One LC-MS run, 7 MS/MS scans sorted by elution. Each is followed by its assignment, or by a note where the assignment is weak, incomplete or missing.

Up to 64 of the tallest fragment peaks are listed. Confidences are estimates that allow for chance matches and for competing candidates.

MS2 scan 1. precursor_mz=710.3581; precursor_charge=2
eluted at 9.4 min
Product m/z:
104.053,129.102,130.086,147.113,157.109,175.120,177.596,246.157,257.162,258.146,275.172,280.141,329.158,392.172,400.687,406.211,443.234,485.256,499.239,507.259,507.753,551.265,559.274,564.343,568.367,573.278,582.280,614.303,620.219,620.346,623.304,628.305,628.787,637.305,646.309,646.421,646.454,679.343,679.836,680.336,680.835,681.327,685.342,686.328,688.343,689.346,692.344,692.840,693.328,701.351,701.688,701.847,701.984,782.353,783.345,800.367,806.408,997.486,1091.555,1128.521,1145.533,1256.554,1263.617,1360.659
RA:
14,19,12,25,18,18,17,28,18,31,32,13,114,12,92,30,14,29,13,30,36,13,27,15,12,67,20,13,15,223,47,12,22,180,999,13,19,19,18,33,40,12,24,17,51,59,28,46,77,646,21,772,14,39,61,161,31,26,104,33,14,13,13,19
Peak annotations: 147.113: y1 +K | 275.172: y2 +Q | 406.211: y3 +M | 507.259: y4 +T | 620.346: y5 +L | 806.408: y7 +AD | 1091.555: y9 +RE | 1263.617: y11 +GD | 329.158: b3 +RGD | 485.256: b4 +R | 614.303: b5 +E | 685.342: b6 +A | 800.367: b7 +D | 400.687: b7²⁺ | 507.753: b9²⁺ +LT | 1145.533: b10 +M | 573.278: b10²⁺ | 637.305: b11²⁺ +Q | 129.102: y1-H2O | 130.086: y1-NH3 | 257.162: y2-H2O | 258.146: y2-NH3 | 623.304: y11-H2O²⁺ | 782.353: b7-H2O | 783.345: b7-NH3 | 392.172: b7-NH3²⁺ | 499.239: b9-NH3²⁺ | 1128.521: b10-NH3 | 628.305: b11-H2O²⁺ | 628.787: b11-NH3²⁺ | 701.351: p-H2O²⁺ | 701.847: p-NH3²⁺ | 104.053: imm M
Call: RGDREADLTMQK - very strong, 99%
Modified residues: none

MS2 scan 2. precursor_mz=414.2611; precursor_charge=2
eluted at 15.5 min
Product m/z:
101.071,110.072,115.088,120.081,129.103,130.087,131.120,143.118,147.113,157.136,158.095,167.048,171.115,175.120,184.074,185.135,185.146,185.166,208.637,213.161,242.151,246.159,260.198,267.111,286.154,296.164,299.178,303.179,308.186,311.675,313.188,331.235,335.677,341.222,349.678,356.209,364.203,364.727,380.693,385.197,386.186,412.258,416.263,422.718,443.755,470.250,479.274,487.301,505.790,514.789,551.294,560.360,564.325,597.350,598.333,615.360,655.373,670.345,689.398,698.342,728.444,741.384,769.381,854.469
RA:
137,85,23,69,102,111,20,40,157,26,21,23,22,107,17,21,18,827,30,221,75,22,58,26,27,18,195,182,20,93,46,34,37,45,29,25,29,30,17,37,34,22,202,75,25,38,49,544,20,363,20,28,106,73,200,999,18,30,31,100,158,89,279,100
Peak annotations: 175.120: y1 +R | 246.159: y2 +A | 303.179: y3 +G | 416.263: y4 +L | 208.637: y4²⁺ | 487.301: y5 +A | 615.360: y6 +Q | 308.186: y6²⁺ | 728.444: y7 +L | 364.727: y7²⁺ | 213.161: b2 +VL | 341.222: b3 +Q | 412.258: b4 +A | 158.095: y1-NH3 | 286.154: y3-NH3 | 598.333: y6-NH3 | 356.209: y7-NH3²⁺ | 185.166: a2 | 143.118: int LG-CO | 171.115: int LG | 242.151: int LQ | 313.188: int LQA | 101.071: imm Q
Call: VLQALGAR - very strong, 99%
Modified residues: none

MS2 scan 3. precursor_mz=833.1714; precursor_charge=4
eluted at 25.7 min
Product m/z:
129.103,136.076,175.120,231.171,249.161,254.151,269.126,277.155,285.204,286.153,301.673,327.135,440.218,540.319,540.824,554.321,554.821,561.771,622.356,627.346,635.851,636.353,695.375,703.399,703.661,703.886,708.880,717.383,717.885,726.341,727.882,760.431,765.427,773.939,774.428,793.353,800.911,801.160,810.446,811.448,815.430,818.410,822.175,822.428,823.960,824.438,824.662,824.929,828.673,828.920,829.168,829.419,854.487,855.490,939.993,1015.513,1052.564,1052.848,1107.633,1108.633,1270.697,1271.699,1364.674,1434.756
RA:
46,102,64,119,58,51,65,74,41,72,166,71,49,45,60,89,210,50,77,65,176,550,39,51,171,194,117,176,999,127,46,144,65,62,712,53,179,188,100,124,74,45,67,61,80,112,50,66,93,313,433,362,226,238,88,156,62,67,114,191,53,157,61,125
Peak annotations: 175.120: y1 +R | 301.673: y5²⁺ | 561.771: y10²⁺ | 703.661: y19³⁺ | 1015.513: y28³⁺ | 800.911: y29⁴⁺ +R | 286.153: b2 +ER | 939.993: b17²⁺ | 1364.674: b25²⁺ | 269.126: b2-NH3 | 828.673: p-H2O⁴⁺ | 828.920: p-NH3⁴⁺ | 136.076: imm Y | 801.160: y29⁴⁺ iso1 | 829.168: p-NH3⁴⁺ iso1 | 829.419: p-NH3⁴⁺ iso2
Call: ERPGVIQAIKEAREEGDLSENAGYDAARER - weak, 60%
Further peaks fit a co-eluting peptide: RKPSVGTQPGVYYIV, charge 2, m/z 832.47; its peaks: 231.171: y2 | 285.204: b2 | 810.446: y7 | 854.487: b8 | 1107.633: b11 | 1270.697: b12

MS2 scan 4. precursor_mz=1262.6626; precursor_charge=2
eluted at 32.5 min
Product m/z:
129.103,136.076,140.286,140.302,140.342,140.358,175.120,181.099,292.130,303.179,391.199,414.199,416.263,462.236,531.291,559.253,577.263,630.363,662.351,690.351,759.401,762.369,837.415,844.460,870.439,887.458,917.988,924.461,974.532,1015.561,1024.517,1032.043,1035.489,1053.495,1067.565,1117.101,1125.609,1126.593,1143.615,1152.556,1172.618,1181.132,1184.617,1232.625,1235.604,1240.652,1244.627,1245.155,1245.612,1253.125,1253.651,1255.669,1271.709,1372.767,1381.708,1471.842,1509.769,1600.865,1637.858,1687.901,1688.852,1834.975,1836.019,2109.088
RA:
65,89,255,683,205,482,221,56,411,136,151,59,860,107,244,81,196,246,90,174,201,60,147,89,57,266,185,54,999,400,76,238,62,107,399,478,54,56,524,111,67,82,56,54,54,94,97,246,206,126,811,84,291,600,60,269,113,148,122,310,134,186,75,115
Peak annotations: 175.120: y1 +R | 303.179: y2 +Q | 416.263: y3 +I | 531.291: y4 +D | 630.363: y5 +V | 759.401: y6 +E | 887.458: y7 +Q | 1015.561: y8 +K | 1143.615: y9 +Q | 1271.709: y10 +K | 1372.767: y11 +T | 1471.842: y12 +V | 1600.865: y13 +E | 1687.901: y14 +S | 844.460: y14²⁺ | 1834.975: y15 +F | 917.988: y15²⁺ | 974.532: y16²⁺ +L | 1032.043: y17²⁺ +D | 1067.565: y18²⁺ +A | 1117.101: y19²⁺ +V | 1181.132: y20²⁺ +Q | 292.130: b2 +YQ | 391.199: b3 +V | 462.236: b4 +A | 577.263: b5 +D | 690.351: b6 +L | 837.415: b7 +F | 924.461: b8 +S | 1053.495: b9 +E | 1152.556: b10 +V | 1381.708: b12 +TK | 1509.769: b13 +Q | 1637.858: b14 +K | 2109.088: b18 | 870.439: y7-NH3 | 1125.609: y9-H2O | 1126.593: y9-NH3 | 1172.618: y20-NH3²⁺ | 559.253: b5-H2O | 1035.489: b9-H2O | 1235.604: b11-H2O | 662.351: a6 | 1253.651: p-H2O²⁺ | 414.199: int QVAD | 136.076: imm Y
Call: YQVADLFSEVTKQKQEVDIQR - very strong, 99%
Modified residues: none

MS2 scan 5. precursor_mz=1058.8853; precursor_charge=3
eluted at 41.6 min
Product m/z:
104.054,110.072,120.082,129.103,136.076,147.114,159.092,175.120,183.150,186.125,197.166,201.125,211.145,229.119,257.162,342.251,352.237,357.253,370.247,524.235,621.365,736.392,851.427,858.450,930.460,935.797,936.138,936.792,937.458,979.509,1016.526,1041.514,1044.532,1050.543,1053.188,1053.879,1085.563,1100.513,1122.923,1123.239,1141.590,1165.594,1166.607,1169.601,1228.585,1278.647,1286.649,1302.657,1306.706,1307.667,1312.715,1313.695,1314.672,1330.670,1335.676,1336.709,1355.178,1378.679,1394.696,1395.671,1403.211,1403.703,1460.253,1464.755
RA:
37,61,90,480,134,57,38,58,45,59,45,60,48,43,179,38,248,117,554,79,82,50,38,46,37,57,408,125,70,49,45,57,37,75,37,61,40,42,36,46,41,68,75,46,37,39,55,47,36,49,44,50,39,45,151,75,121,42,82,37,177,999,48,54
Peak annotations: 147.114: y1 +K | 357.253: y3 +PI | 621.365: y5 +TY | 736.392: y6 +D | 851.427: y7 +D | 979.509: y8 +K | 1165.594: y9 +W | 1464.755: y12 +EGI | 1141.590: y18²⁺ | 1403.211: y23²⁺ | 257.162: b3 +AGK | 370.247: b4 +L | 1306.706: b12 | 129.103: y1-H2O | 1394.696: y23-NH3²⁺ | 120.082: b3-H2O²⁺ | 352.237: b4-H2O | 342.251: a4 | 524.235: int PPDVD | 136.076: imm Y | 159.092: imm W | 1166.607: y9 iso1
Call: AGKLPPDVDWQVYQLEGIWKDDTYPIK - strong, 90%
Modified residues: none

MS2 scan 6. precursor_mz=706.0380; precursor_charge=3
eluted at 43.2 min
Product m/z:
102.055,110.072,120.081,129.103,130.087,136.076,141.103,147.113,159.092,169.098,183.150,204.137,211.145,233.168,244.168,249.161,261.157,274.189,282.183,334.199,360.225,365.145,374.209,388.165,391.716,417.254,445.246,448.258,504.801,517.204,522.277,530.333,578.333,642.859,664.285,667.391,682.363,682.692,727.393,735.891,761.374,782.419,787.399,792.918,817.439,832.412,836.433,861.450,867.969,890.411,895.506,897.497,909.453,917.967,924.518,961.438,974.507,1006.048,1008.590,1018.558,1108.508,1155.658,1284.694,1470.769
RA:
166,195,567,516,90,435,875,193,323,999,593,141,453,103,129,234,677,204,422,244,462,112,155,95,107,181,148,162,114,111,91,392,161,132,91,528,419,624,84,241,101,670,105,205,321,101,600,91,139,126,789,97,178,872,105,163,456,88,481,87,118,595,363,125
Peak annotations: 147.113: y1 +K | 204.137: y2 +G | 261.157: y3 +G | 360.225: y4 +V | 530.333: y6 +GI | 667.391: y7 +H | 334.199: y7²⁺ | 782.419: y8 +D | 391.716: y8²⁺ | 895.506: y9 +L | 448.258: y9²⁺ | 1008.590: y10 +L | 504.801: y10²⁺ | 1155.658: y11 +F | 578.333: y11²⁺ | 1284.694: y12 +E | 642.859: y12²⁺ | 1470.769: y13 +W | 735.891: y13²⁺ | 792.918: y14²⁺ +N | 836.433: y15²⁺ +S | 917.967: y16²⁺ +Y | 974.507: y17²⁺ +L | 682.363: y18³⁺ +P | 169.098: b2 +AP | 282.183: b3 +L | 445.246: b4 +Y | 832.412: b7 +SNW | 961.438: b8 +E | 1108.508: b9 +F | 129.103: y1-H2O | 130.087: y1-NH3 | 909.453: y16-NH3²⁺ | 141.103: a2 | 417.254: a4 | 183.150: int PL-CO | 211.145: int PL | 365.145: int YSN | 374.209: int PLY | 388.165: int SNW | 517.204: int SNWE | 102.055: imm E | 110.072: imm H | 120.081: imm F | 136.076: imm Y | 159.092: imm W | 682.692: y18³⁺ iso1
Call: APLYSNWEFLLDHGIVGGK - very strong, 99%
Modified residues: none

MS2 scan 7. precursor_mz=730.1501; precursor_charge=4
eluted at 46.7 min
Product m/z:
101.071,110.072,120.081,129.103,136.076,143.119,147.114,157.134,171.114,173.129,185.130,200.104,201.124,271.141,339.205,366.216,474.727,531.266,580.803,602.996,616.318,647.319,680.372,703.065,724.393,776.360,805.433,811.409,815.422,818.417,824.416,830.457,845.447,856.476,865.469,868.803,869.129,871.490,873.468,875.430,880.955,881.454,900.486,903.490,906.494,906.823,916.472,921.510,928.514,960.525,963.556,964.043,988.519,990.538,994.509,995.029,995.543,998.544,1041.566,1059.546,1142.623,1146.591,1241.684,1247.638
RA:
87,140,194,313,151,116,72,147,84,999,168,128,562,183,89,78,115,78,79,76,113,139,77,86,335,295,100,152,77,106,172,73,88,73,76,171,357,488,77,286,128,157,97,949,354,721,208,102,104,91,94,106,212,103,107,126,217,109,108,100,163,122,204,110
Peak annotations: 147.114: y1 +K | 647.319: y5 | 776.360: y6 +E | 875.430: y7 +V | 988.519: y8 +L | 1059.546: y9 +A | 1146.591: y10 +S | 1247.638: y11 +T | 868.803: y23³⁺ | 906.494: y24³⁺ +I | 201.124: b2 +TV | 1241.684: b11 | 129.103: y1-H2O | 921.510: b17-NH3²⁺ | 173.129: a2 | 110.072: imm H | 120.081: imm F | 906.823: y24³⁺ iso1
Call: TVIAETVEREITKSLTSALVESEFHK - strong, 90%
Modified residues: none

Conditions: Species in the dataset: Nitratidesulfovibrio vulgaris str. Hildenborough and Methanococcus maripaludis S2. The sample: material: whole cells; medium: CCMA medium, anaerobic, 37 °C; time: stationary phase. Peptides were generated by digestion with trypsin. Spectra from Orbitrap Exploris 480, fragmentation method HCD.